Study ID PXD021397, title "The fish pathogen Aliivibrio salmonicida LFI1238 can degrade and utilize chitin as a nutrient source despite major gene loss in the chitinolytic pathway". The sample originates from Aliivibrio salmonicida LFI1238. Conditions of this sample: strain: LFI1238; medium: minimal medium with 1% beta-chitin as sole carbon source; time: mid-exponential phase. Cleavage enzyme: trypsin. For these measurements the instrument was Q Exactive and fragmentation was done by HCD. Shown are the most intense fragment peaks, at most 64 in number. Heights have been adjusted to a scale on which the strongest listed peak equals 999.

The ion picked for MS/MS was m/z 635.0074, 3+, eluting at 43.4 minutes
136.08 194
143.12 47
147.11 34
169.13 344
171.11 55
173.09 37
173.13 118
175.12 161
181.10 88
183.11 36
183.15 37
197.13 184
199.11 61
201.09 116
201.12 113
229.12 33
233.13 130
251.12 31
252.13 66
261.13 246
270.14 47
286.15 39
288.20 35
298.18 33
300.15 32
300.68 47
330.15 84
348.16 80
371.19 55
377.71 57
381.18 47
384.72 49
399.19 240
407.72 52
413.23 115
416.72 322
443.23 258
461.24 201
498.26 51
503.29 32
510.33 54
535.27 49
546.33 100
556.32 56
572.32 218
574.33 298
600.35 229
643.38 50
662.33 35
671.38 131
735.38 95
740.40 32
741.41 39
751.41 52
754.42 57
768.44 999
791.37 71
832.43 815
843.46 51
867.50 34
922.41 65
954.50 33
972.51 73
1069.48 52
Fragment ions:
171.11,int(PT-CO)
173.09,int(TA)
173.13,int(LS-CO)
175.12,y1
181.10,int(PT-H2O)
183.11,int(LS-H2O)
197.13,b2-CH4SO
199.11,int(PT)
201.09,int(AE)
201.12,int(LS)
229.12,int(EV)
233.13,a2
252.13,int(PTA-H2O)
261.13,b2
270.14,int(PTA)
298.18,int(PVT)
300.15,int(AEV)
330.15,b3-H2O
348.16,b3
384.72,y7-CH4SO 2+
399.19,int(PTAE)
407.72,y7-H2O 2+
416.72,y7 2+
443.23,b4-H2O
461.24,b4
498.26,int(PTAEV)
510.33,b5-CH4SO
535.27,y4
546.33,a5
556.32,b5-H2O
572.32,y5-CH4SO
574.33,b5
671.38,b6
735.38,y6
754.42,b7-H2O
768.44,y7-CH4SO
832.43,y7
843.46,b8
867.50,y8-CH4SO
954.50,b9-H2O
972.51,b9
Proposed peptide: M[Oxidation]LSLIPTAEVPVTNM[Oxidation]VR
Confidence: confident
Other candidates: none
PTMs: oxidation on M1 and oxidation on M15
Molecular formula: C82H143N21O26S2
Calculated mass: 1901.9955 Da
Precursor mass error: +2.6 ppm
Bonds covered: 11 of 16
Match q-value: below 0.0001
Protein: Serine--tRNA ligase (serS, B6ENN5)
Protein's organism: Aliivibrio salmonicida
Measured neutral mass: 1902.000 Da